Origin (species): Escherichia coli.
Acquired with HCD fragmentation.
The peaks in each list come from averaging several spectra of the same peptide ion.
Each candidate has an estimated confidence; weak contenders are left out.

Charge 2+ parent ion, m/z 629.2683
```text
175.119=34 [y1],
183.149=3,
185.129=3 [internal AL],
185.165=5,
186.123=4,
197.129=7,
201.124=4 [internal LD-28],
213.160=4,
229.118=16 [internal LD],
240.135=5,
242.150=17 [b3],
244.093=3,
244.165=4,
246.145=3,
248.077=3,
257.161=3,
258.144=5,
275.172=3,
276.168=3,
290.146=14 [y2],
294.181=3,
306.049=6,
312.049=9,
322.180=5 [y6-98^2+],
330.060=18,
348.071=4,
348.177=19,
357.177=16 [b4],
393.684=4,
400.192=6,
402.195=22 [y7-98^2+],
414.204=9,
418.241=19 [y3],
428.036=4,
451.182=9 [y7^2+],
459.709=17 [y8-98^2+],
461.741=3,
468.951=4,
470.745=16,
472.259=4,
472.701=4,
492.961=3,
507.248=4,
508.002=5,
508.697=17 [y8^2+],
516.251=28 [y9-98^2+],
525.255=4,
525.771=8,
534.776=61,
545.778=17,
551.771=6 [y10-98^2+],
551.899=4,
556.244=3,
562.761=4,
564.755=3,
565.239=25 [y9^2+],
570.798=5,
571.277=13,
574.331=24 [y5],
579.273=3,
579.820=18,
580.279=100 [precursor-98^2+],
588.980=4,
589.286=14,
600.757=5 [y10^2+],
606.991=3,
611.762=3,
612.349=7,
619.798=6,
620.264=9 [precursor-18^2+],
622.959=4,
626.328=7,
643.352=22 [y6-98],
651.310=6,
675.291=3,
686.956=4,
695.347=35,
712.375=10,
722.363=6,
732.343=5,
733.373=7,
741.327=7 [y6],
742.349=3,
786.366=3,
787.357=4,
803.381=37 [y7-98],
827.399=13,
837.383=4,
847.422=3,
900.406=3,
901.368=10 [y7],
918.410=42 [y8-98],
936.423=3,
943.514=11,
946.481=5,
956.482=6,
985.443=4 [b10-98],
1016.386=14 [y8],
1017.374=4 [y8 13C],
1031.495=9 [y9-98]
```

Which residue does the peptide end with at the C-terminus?
Arginine (R).

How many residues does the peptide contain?
11 residues long.

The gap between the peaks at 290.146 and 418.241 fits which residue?
The two peaks differ by 128.095; this matches lysine (K), residue mass 128.095.

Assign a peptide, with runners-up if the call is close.
- GALDC[Carbamidomethyl]S[Phospho]GVKDR | 0.99

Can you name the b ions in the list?
b3 and b4.

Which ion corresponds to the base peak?
Peak at m/z 580.279, assigned precursor-98^2+: the whole peptide after loss of phosphoric acid.